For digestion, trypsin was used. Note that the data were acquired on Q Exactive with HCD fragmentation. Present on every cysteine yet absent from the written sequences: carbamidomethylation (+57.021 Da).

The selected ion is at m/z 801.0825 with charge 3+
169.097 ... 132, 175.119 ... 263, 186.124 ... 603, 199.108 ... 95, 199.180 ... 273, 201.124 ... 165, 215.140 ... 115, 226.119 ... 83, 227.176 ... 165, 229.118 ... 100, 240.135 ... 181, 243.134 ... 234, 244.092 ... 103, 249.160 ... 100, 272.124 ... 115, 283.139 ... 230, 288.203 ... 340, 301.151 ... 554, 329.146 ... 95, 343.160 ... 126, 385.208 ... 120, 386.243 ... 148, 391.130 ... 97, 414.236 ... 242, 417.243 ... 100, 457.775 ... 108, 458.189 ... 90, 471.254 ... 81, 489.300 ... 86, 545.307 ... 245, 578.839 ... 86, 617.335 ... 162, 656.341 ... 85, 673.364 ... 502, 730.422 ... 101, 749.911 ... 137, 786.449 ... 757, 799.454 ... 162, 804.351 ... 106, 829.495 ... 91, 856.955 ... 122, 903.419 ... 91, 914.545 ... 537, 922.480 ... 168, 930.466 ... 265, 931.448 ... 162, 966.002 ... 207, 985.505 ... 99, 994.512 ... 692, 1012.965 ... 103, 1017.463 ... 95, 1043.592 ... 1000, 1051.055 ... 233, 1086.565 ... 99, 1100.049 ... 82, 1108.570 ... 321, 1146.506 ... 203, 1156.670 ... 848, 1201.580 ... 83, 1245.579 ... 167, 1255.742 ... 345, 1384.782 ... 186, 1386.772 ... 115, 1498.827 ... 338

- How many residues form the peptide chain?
  Length: 21 residues.

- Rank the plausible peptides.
  GKDLGSMDVNEVIEKLQQEIR, 0.99

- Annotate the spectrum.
    175.119 y1
  288.203 y2
  417.243 y3
  545.307 y4
  673.364 y5
  786.449 y6
  914.545 y7
  457.775 y7^2
  1043.592 y8
  1156.670 y9
  578.839 y9^2
  1255.742 y10
  1384.782 y11
  1498.827 y12
  749.911 y12^2
  799.454 y13^2
  856.955 y14^2
  922.480 y15^2
  966.002 y16^2
  994.512 y17^2
  1051.055 y18^2
  1108.570 y19^2
  186.124 b2
  301.151 b3
  414.236 b4
  471.254 b5
  804.351 b8
  903.419 b9
  1017.463 b10
  1146.506 b11
  1245.579 b12
  656.341 y5-NH3
  985.505 y17-H2O^2
  1100.049 y19-NH3^2
  169.097 b2-NH3
  283.139 b3-H2O
  199.108 b4-NH3^2
  386.243 a4
  201.124 internal DL-CO
  215.140 internal IE-CO
  229.118 internal DL
  243.134 internal IE
  244.092 internal NE
  329.146 internal DVN
  343.160 internal VNE
  391.130 internal GSMD
  458.189 internal DVNE

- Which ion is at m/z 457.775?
  m/z 457.775 corresponds to y7^2, i.e. the last 7 residues (KLQQEIR), charge 2+.

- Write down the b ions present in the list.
  b2, b3, b4, b5, b8, b9, b10, b11 and b12.